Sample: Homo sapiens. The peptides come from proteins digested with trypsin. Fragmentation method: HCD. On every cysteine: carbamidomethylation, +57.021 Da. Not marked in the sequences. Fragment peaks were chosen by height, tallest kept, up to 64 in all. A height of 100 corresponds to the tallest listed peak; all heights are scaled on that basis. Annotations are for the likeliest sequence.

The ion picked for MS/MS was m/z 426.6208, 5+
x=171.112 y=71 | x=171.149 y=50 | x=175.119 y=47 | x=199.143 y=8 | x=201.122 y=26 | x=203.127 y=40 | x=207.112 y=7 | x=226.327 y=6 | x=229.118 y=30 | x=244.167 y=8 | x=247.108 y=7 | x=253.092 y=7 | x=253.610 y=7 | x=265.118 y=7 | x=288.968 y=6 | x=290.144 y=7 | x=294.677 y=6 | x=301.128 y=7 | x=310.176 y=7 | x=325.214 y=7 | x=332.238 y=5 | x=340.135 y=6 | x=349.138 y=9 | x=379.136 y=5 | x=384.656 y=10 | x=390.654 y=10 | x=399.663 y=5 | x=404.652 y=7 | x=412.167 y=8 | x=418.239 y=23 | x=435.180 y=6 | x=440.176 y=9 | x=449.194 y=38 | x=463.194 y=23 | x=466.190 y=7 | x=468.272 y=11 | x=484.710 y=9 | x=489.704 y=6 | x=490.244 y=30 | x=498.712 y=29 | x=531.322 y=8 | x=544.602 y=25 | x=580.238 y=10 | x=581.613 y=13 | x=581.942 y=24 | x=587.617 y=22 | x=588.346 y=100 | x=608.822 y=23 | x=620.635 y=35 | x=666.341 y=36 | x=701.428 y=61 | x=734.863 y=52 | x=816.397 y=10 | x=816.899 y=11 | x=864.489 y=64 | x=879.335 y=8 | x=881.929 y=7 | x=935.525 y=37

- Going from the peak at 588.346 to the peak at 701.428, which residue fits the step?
  Peak-to-peak difference 113.082; matches leucine or isoleucine (L/I), residue mass 113.084.

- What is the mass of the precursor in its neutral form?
  2128.068 Da, obtained as 5 × (m/z − 1.00728).

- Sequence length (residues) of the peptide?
  Its length is 19 residues.

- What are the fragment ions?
  175.119: y1 +R
290.144: y2 +D
418.239: y3 +K
531.322: y4 +L
588.346: y5 +G
294.677: y5(2+)
701.428: y6 +I
864.489: y7 +Y
935.525: y8 +A
468.272: y8(2+)
608.822: y11(2+) +GSH
666.341: y12(2+) +D
734.863: y13(2+) +H
490.244: y13(3+)
816.397: y14(2+) +Y
544.602: y14(3+)
587.617: y15(3+) +E
620.635: y16(3+) +V
171.112: b2 +VA
171.149: internal VV-CO
199.143: internal VV
201.122: internal VE-CO
229.118: internal VE
253.092: internal HD
301.128: internal YH
816.899: y14(2+) M+1

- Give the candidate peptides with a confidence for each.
  VAVVEYHDGSHAYIGLKDR, probability 0.99

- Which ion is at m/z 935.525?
  m/z 935.525 corresponds to y8, i.e. the last 8 residues (AYIGLKDR), charge 1+.

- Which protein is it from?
  von Willebrand factor (VWF, P04275), residues 1316 to 1334.